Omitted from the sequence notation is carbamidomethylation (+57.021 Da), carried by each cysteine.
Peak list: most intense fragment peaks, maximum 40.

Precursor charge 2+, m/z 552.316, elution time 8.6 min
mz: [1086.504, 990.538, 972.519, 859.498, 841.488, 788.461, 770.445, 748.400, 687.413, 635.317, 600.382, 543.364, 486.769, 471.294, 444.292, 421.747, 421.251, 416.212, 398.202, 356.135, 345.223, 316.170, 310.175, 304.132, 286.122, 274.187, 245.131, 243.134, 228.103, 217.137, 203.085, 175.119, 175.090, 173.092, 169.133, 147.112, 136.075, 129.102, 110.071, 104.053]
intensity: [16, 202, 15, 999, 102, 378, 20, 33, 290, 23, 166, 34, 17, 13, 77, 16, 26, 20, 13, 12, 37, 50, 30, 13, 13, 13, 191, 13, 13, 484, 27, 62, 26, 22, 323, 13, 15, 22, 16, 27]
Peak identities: 175.119 [y1 +R], 274.187 [y2 +V], 345.223 [y3 +A], 444.292 [y4 +V], 543.364 [y5 +V], 600.382 [y6 +G], 687.413 [y7 +S], 788.461 [y8 +T], 859.498 [y9 +A], 990.538 [y10 +M], 245.131 [b2 +IM], 316.170 [b3 +A], 770.445 [y8-H2O], 841.488 [y9-H2O], 421.251 [y9-H2O++], 972.519 [y10-H2O], 486.769 [y10-H2O++], 217.137 [a2], 173.092 [internal AT], 175.090 [internal MA-CO], 203.085 [internal MA], 286.122 [internal MAT-H2O], 304.132 [internal MAT], 104.053 [Imm-M]
Peptide call: IMATSGVVAVR, 99%
Theoretical neutral mass: 1102.6169 Da
Neutral mass: 1102.617 Da

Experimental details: The digesting enzyme was trypsin. The instrument in this experiment was Orbitrap Fusion Lumos.